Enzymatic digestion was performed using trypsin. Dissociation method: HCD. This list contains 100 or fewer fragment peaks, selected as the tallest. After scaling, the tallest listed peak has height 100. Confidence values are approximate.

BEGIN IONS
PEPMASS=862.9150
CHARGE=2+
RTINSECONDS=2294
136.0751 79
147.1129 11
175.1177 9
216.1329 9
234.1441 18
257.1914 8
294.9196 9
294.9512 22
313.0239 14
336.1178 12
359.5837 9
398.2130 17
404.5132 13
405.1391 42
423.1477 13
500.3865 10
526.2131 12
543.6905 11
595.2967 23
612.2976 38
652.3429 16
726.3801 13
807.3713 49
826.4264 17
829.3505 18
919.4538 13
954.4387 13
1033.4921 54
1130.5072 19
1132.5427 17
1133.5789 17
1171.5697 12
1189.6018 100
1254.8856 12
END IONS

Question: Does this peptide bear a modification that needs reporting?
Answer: No, there is none to report.

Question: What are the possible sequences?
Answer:
1. GDYSIGVNGHLSGAYSK (confidence 0.99)

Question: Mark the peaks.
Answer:
y1 147.11
y2 234.14
y6 612.30
y9 919.45
y10 1033.49
y12 1189.60
y12^2 595.30
b3 336.12
b4 423.15
y2-H2O 216.13
y12-H2O 1171.57
b4-H2O 405.14
imm Y 136.08